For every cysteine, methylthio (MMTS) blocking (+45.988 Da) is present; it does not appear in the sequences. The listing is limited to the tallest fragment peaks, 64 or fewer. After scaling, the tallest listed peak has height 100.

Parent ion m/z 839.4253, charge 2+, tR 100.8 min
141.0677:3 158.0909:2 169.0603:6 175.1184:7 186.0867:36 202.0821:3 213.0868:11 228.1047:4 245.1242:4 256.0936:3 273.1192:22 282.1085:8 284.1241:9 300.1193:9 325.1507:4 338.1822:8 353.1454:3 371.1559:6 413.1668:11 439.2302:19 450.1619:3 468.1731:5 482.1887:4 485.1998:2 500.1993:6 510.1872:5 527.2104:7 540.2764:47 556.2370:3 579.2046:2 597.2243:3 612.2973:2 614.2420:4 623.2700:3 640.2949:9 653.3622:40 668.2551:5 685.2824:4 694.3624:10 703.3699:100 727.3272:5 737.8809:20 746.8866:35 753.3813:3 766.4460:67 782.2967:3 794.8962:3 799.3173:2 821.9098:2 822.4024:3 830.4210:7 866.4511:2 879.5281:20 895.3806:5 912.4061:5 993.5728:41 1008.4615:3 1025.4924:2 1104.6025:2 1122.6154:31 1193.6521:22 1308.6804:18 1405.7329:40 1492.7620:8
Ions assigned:
703.3699	y_12(2+)
766.4460	y_6
540.2764	y_4
993.5728	y_8
653.3622	y_5
1405.7329	y_12
186.0867	b_2
746.8866	y_13(2+)
1122.6154	y_9
1193.6521	y_10
273.1192	b_3
879.5281	y_7
737.8809	y_13-18(2+)
439.2302	y_3
1308.6804	y_11
213.0868	int PD
413.1668	int PDAE
694.3624	y_12-18(2+)
284.1241	int PDA
300.1193	int SPD
640.2949	int PDAENI
282.1085	int SPD-18
1492.7620	y_13
338.1822	y_2
830.4210	p-18(2+)
527.2104	int PDAEN
175.1184	y_1
169.0603	b_2-17
371.1559	int SPDA
895.3806	b_9-17
468.1731	b_5-17
912.4061	b_9
668.2551	b_7-17
685.2824	b_7
245.1242	a_3
256.0936	b_3-17
782.2967	b_8-17
353.1454	b_4-17
794.8962	y_14-18(2+)
556.2370	b_6
202.0821	int NS
1008.4615	b_10-17
1104.6025	y_9-18
485.1998	b_5
799.3173	b_8
1025.4924	b_10
158.0909	a_2
What it could be: {"ANSPDAENILLTTYR": "99%"}
Modified residues: none
Elemental formula: C72H116N20O26
Calculated mass: 1676.8370 Da
Explained intensity: 92%
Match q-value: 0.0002
Source protein: Carboxylic ester hydrolase (ACE-1, F6LW93)
Residues: 401-415
Neutral mass: 1676.836 Da
Order not fixed by the main ion series: A1-N2

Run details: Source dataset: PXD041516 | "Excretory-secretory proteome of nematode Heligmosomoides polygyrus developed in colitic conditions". The biological material was derived from Heligmosomoides polygyrus bakeri. Recorded for this sample: material: excretory-secretory products; time: L4 stage (6 days post infection). Protein digestion was performed with trypsin. Mass spectrometer used: LTQ Orbitrap Elite.